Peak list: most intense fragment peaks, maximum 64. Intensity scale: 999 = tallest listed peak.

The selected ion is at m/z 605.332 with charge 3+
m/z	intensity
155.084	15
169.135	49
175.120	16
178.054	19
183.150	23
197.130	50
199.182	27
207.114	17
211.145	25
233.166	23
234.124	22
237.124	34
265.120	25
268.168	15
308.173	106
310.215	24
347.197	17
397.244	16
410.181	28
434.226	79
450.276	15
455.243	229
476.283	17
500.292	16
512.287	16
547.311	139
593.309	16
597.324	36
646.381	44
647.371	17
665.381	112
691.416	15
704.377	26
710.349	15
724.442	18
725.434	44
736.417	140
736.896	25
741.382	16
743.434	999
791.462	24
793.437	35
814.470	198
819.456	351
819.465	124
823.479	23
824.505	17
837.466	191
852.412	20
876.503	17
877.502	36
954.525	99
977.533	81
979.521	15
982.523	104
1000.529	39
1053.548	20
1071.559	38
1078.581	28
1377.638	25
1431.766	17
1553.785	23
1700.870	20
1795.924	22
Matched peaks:
169.135 → internal PV-CO
183.150 → internal PL-CO
197.130 → internal PV
211.145 → internal PL
237.124 → internal TY-CO
265.120 → internal TY
268.168 → internal APV
308.173 → b2
310.215 → internal PVI
347.197 → y3
397.244 → internal PVIS
434.226 → y4
455.243 → b3
547.311 → y5
597.324 → internal PVISAE
646.381 → y6
647.371 → b5-H2O
665.381 → b5
736.417 → b6
743.434 → y7
814.470 → y8
819.456 → b7-H2O
837.466 → b7
977.533 → y9
982.523 → b8-H2O
1000.529 → b8
1053.548 → b9-H2O
1071.559 → b9
1078.581 → y10
First choice: (+57.02)-IHFPLATYAPVISAEK, probability 0.60; or IH(+57.02)FPLATYAPVISAEK, probability 0.15
The site of the modification is ambiguous.
Observed mass: 1812.974 Da

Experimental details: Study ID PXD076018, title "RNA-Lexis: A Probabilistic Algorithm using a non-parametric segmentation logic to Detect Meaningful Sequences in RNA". Sample species: Homo sapiens. Proteins were subjected to digestion with trypsin. MS used: Orbitrap Exploris 480. Where isotope peaks gave a fragment's charge, it was converted to its singly charged m/z.